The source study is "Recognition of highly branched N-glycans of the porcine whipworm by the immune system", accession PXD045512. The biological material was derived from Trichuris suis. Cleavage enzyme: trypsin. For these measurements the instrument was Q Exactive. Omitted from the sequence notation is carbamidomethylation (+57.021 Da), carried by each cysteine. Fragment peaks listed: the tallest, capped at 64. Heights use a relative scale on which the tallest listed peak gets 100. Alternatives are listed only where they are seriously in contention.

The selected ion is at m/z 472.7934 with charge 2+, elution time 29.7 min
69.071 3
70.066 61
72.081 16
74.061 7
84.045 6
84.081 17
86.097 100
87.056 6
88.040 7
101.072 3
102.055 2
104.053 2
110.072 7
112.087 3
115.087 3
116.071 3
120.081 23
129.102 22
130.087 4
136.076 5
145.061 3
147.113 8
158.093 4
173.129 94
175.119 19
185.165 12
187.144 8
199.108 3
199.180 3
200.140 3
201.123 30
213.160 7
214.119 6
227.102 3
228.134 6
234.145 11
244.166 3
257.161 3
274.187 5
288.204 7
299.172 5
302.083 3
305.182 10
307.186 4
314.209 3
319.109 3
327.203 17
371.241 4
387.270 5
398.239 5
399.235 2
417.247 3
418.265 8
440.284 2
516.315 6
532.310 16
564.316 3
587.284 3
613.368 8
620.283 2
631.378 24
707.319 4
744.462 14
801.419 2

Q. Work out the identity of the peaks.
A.
147.113: y1
234.145: y2
305.182: y3
418.265: y4
532.310: y5
631.378: y6
744.462: y7
201.123: b2
314.209: b3
129.102: y1-H2O
130.087: y1-NH3
613.368: y6-H2O
307.186: y6-H2O++
173.129: a2
185.165: internal-IV-CO
200.140: internal-NL-CO
213.160: internal-IV
214.119: internal-VN
228.134: internal-NL
299.172: internal-NLA
327.203: internal-IVN
398.239: internal-VNLA
440.284: internal-LIVN
72.081: immonium V
84.081: immonium K-NH3
86.097: immonium L/I
87.056: immonium N

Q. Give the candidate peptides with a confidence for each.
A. SLIVNLASK
Conf.: 0.99
Close rivals: nothing close

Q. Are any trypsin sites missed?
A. None present.

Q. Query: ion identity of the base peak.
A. m/z: 86.097 | Ion: immonium L/I | Description: the immonium ion of leucine or isoleucine